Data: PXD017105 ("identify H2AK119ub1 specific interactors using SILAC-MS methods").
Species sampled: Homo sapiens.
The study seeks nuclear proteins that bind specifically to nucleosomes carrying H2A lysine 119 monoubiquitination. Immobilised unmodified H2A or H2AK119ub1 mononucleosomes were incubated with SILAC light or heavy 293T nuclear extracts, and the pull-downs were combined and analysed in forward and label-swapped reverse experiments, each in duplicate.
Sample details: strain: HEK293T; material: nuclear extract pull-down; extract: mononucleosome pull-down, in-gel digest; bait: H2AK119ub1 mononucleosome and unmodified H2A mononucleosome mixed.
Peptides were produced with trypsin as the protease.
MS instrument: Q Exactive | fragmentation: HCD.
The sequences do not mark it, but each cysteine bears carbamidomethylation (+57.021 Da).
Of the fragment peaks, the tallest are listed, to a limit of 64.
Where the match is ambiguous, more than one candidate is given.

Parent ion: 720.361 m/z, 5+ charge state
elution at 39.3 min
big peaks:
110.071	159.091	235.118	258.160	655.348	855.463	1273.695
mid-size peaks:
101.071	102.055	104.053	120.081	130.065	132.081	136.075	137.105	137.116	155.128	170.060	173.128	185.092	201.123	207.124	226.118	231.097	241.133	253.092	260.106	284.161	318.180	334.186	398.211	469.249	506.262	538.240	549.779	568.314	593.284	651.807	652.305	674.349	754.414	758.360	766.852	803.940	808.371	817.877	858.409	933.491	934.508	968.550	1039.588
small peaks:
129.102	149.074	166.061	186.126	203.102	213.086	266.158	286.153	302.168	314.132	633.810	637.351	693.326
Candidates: {"WVDHK(+8.01)PASNMQTETVMQPHVPHAITVSVANEK(+8.01)": "high"}
Elemental formula: C144[13C]12H245N41[15N]4O48S2
Backbone bonds with an ion: 17 of 31
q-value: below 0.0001
Protein's organism: Homo sapiens
Peak identities: [(101.071, "immonium Q"), (102.055, "immonium E"), (104.053, "immonium M"), (110.071, "immonium H"), (137.116, "y1-H2O"), (155.128, "y1"), (159.091, "immonium W"), (173.128, "internal-TV-CO"), (201.123, "internal-TV"), (203.102, "internal-TE-CO"), (207.124, "internal-PH-CO"), (213.086, "internal-TE-H2O"), (226.118, "internal-QP"), (231.097, "internal-TE"), (235.118, "internal-PH"), (253.092, "internal-DH"), (258.160, "a2"), (260.106, "internal-MQ"), (266.158, "y2-H2O"), (286.153, "b2"), (334.186, "internal-PHV"), (398.211, "y3"), (469.249, "y4"), (538.240, "b4"), (568.314, "y5"), (637.351, "y12^2"), (651.807, "b11^2"), (652.305, "b11^2 isotope"), (655.348, "y6"), (674.349, "b5"), (693.326, "b12-H2O^2"), (754.414, "y7"), (766.852, "b13^2"), (803.940, "y15^2"), (808.371, "b14-H2O^2"), (855.463, "y8"), (933.491, "y17^2"), (968.550, "y9"), (1039.588, "y10"), (1273.695, "y12")]